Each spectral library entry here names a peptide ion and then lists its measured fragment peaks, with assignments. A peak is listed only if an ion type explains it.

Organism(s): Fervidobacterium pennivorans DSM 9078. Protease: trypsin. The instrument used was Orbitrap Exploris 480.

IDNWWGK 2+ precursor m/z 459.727
129.102 <61> (y1-H2O)
147.112 <25> (y1)
159.092 <100> (Imm-W)
201.124 <34> (a2)
204.134 <46> (y2)
229.116 <17> (b2)
390.214 <65> (y3)
416.158 <41> (internal DNW)
690.334 <31> (y5)
805.361 <78> (y6)
Confidence: very strong, 99%

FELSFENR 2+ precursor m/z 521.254
120.081 <100> (Imm-F)
175.119 <7> (y1)
201.125 <3> (internal LS)
249.123 <73> (a2)
272.136 <6> (y2-NH3)
277.119 <45> (b2)
289.162 <14> (y2)
418.206 <6> (y3)
565.272 <13> (y4)
635.277 <4> (y5-NH3)
652.305 <53> (y5)
747.381 <7> (y6-H2O)
748.368 <7> (y6-NH3)
765.388 <73> (y6)
876.420 <5> (y7-H2O)
894.431 <16> (y7)
Confidence: very strong, 99%

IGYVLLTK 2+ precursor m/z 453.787
136.075 <100> (Imm-Y)
171.113 <24> (b2)
248.161 <40> (y2)
320.160 <45> (internal GYV)
433.248 <31> (b4)
474.332 <37> (y4)
573.398 <24> (y5)
736.454 <36> (y6)
793.480 <87> (y7)
Confidence: very strong, 99%